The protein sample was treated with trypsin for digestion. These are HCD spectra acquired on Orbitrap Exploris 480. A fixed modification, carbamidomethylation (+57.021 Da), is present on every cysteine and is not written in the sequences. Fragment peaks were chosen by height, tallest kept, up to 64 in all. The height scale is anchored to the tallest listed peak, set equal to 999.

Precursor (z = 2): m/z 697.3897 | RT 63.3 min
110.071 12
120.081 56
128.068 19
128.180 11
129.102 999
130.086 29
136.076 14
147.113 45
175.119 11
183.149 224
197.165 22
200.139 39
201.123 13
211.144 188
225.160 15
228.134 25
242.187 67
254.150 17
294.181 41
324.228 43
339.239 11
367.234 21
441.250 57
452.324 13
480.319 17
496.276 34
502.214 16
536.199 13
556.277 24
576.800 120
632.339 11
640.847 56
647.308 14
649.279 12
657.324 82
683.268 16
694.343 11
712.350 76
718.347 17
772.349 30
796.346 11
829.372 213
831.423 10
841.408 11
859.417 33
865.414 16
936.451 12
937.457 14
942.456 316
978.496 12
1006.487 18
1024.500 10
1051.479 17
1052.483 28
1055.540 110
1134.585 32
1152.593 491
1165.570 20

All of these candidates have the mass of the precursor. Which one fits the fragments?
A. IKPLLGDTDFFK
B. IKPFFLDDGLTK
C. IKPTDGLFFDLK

A
The number of matched b and y ions is 15 for A, 7 for B and 8 for C.

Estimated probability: 0.99
Fragment annotation:
  147.113 y1
  294.181 y2
  441.250 y3
  556.277 y4
  657.324 y5
  772.349 y6
  829.372 y7
  942.456 y8
  1055.540 y9
  1152.593 y10
  576.800 y10++
  640.847 y11++
  242.187 b2
  339.239 b3
  452.324 b4
  129.102 y1-H2O
  130.086 y1-NH3
  1134.585 y10-H2O
  632.339 y11-NH3++
  225.160 b2-NH3
  183.149 PL-CO internal
  211.144 PL internal
  324.228 PLL internal
  496.276 PLLGD internal
  120.081 imm(F)